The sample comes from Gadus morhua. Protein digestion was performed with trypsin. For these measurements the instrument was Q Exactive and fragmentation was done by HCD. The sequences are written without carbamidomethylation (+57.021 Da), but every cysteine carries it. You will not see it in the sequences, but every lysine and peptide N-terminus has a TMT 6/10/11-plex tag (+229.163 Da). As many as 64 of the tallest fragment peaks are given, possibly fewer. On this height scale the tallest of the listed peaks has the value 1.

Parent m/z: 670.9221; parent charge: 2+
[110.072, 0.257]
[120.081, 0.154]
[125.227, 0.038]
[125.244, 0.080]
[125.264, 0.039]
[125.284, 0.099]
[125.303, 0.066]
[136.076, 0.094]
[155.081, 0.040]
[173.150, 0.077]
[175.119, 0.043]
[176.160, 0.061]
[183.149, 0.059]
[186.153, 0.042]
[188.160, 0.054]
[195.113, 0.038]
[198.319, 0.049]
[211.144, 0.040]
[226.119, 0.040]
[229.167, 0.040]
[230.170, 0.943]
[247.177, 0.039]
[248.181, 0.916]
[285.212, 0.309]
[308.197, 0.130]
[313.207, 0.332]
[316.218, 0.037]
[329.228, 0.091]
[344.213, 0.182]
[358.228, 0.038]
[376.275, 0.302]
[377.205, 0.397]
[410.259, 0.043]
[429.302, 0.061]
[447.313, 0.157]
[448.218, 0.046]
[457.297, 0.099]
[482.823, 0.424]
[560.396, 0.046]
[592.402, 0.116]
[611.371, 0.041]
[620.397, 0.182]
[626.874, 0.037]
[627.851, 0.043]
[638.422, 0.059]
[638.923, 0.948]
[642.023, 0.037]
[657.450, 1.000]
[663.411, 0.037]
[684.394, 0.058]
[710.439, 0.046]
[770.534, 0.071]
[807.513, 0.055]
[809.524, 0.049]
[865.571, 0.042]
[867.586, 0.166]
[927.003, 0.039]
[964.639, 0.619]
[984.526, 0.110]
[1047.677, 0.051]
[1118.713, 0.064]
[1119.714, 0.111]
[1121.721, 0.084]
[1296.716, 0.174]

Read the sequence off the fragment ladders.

Precursor at m/z 670.9221 and 2+, hence neutral mass 1339.830 Da.

y ions in order from the C-terminus, measured from water plus a proton (19.018):
y1 376.275: +357.257 = K(+229.16)
y2 447.313: +71.038 = A
y3 560.396: +113.083 = L/I
y4 657.450: +97.054 = P
y5 770.534: +113.084 = L/I
y6 867.586: +97.052 = P
y7 964.639: +97.053 = P
From the last y ion to the intact peptide (MH+): 376.20 = M(+15.99) with the terminal +229.16

Here is the b series, read from the N-terminus and starting from a proton (1.007):
b1 377.205: +376.198 = M(+15.99) with the terminal +229.16
b ion 684.394: +307.189 = unidentified residues

The spectrum is assigned to M(ox)PPIPLAK, calculated mass 1339.830 Da. These steps cannot tell L from I.

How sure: high
Labelled peaks:
y(1): 376.275
y(2): 447.313
y(3): 560.396
y(4): 657.450
y(4)++: 329.228
y(5): 770.534
y(6): 867.586
y(7): 964.639
y(7)++: 482.823
b(1): 377.205
b(4): 684.394
y(2)-H2O: 429.302
b(2)-CH4SO: 410.259
b(4)-CH4SO: 620.397
precursor-CH4SO++: 638.923
PPI internal: 308.197
intact tag: 230.170